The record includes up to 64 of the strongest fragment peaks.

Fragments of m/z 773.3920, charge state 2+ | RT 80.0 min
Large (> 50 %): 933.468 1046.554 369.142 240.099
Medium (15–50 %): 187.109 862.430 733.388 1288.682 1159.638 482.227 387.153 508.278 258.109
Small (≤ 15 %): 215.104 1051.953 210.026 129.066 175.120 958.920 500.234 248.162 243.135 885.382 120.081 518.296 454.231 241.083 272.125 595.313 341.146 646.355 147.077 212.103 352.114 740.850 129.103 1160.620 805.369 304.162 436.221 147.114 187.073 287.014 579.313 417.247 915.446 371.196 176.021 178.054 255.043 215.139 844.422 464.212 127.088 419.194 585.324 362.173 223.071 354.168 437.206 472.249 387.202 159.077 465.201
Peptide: EQELLAESQTLER [low]; or EQEILAESQTLER [low]
The I/L forms fit the peaks equally well.
Explained peaks (first sequence): [(933.468, "y(8)"), (1046.554, "y(9)"), (369.142, "b(3)-H2O"), (240.099, "b(2)-H2O"), (862.430, "y(7)"), (733.388, "y(6)"), (1288.682, "y(11)"), (1159.638, "y(10)"), (482.227, "b(4)-H2O"), (387.153, "b(3)"), (258.109, "b(2)"), (175.120, "y(1)"), (500.234, "b(4)"), (243.135, "internal-EL"), (518.296, "y(4)"), (241.083, "b(2)-NH3"), (595.313, "b(5)-H2O"), (646.355, "y(5)"), (304.162, "y(2)"), (417.247, "y(3)"), (371.196, "internal-QEL"), (215.139, "internal-TL"), (844.422, "y(7)-H2O")]

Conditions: Digestion was done with trypsin. Mass spectrometer used: Q Exactive.